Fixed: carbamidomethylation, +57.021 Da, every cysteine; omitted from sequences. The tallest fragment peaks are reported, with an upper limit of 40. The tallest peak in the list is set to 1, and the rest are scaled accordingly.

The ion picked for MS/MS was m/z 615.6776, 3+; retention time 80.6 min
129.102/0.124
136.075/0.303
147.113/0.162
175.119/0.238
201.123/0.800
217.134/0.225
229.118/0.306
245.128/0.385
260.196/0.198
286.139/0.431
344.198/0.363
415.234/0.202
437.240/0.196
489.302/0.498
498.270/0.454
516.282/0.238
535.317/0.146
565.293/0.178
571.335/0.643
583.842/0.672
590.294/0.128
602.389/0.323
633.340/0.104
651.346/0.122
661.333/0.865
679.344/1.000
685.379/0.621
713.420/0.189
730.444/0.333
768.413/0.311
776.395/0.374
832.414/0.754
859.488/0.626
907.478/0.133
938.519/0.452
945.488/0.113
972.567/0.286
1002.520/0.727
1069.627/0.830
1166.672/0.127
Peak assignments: 679.344: b6; 661.333: b6-H2O; 1069.627: y9; 583.842: y10++; 859.488: y7; 489.302: y4; 498.270: b5-H2O; 245.128: b2; 776.395: b7; 344.198: b3; 730.444: y6; 602.389: y5; 136.075: immonium Y; 972.567: y8; 516.282: b5; 217.134: a2; 415.234: b4; 260.196: y2; 437.240: internal PPLE; 713.420: y6-NH3; 565.293: internal PPLEQ; 147.113: y1; 535.317: y9++; 1166.672: y10; 129.102: y1-H2O; 651.346: a6
Match: PFVATYPPLEQITQLK (firm, 99%)
Mods: none
Formula: C88H137N19O24
Calculated mass: 1844.0084 Da
Error: +1.4 ppm
Intensity explained: 62%
Backbone bonds with an ion: 13 of 15
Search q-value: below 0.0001
Species: Sordaria macrospora
Measured neutral mass: 1844.011 Da
Peptide ends: one end was not made by the enzyme

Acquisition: Taxonomy: Sordaria macrospora. The sample: strain: R19027 (wild type); genotype: wild type; genome: PRJNA391581; material: mycelium; time: 7 days; medium: BMM liquid medium; method: trypsin digestion, pH 8. The digesting enzyme was trypsin.